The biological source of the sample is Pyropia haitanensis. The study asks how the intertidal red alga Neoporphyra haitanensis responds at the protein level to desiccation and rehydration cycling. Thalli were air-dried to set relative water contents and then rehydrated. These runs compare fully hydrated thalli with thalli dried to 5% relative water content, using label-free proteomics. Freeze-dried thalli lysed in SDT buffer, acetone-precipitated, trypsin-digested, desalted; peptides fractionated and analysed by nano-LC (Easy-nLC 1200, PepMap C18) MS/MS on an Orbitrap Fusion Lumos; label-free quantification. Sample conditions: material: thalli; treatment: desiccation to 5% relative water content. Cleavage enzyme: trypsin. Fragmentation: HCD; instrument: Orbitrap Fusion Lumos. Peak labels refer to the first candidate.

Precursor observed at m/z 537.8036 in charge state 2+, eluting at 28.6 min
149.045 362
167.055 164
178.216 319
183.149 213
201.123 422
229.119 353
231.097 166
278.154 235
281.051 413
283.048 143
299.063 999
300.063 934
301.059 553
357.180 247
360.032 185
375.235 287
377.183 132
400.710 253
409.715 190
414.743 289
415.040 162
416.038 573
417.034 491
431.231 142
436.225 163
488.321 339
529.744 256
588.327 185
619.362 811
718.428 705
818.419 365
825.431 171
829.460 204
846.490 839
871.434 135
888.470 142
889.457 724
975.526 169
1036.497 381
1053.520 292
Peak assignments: 375.24 y3, 488.32 y4, 619.36 y5, 718.43 y6, 846.49 y7, 975.53 y8, 229.12 b2, 357.18 b3, 829.46 y7-17, 414.74 y7-18^2, 201.12 a2
Proposed sequence: VEQVMLTVR (0.99)
Modifications: none
Elemental formula: C46H83N13O14S
Precursor error: +2.2 ppm
Intensity explained: 33%
Observed mass: 1073.593 Da